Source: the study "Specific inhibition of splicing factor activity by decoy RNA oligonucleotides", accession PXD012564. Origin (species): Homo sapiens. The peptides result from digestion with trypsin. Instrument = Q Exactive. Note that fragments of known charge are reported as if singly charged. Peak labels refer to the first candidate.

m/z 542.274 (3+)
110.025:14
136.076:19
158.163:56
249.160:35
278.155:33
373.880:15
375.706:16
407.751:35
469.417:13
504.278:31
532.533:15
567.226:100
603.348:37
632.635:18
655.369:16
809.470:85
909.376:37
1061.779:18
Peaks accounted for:
m/z 278.155: y2
m/z 504.278: b4
m/z 567.226: y4
m/z 603.348: b5
m/z 909.376: y7
Candidate peptides:
  DKLFVINEVC(cam)EMK, fairly high, 90%
Modifications: carbamidomethylation on C10
Matched intensity: 40%
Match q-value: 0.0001
Protein match: Ribosome biogenesis protein BRX1 homolog (BRIX1, Q8TDN6)
Precursor neutral mass: 1623.800 Da
Residues the ladder does not order: D1-F4, N7-V9, C10-E11, M12-K13